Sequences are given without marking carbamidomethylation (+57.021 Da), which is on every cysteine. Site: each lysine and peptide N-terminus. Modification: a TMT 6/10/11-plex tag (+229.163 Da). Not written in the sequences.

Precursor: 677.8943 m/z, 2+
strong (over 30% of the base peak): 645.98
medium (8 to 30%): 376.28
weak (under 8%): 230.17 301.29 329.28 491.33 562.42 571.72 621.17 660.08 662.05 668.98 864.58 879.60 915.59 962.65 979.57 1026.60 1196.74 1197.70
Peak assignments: 376.28 (y1) | 491.33 (y2) | 562.42 (y3) | 329.28 (b1) | 864.58 (b6) | 979.57 (b7) | 962.65 (b7-17) | 301.29 (a1) | 668.98 (precursor-18^2+)
Possible identities:
- VM[+15.9949]GFLADK: high, 99%
Modifications: oxidation on M2 | Chemical formula: C56[13C]8H105N11[15N]2O16S | Error: +0.6 ppm | Intensity explained: 20% | Bonds covered: 4 of 7 | Species: Homo sapiens | Residues whose order the peaks leave open: M2-L5

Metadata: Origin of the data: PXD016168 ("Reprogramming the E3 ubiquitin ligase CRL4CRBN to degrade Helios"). Source organism: Homo sapiens. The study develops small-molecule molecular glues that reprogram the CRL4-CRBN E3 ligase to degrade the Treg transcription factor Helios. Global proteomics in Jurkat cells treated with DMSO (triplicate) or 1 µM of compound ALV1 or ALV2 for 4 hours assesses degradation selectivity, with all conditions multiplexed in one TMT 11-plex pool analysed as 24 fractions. The sample: run type: fraction series; strain: Jurkat; material: cells; health: T-cell acute lymphoblastic leukemia cell line; time: 4 hours; tmt channels: vehicle (DMSO) x3, ALV1 1 µM, ALV2 1 µM; fraction: 13. Proteins were digested with trypsin. MS2 spectra: CID, acquired on Orbitrap Fusion Lumos. Expect fragment mass errors of up to 0.5 m/z.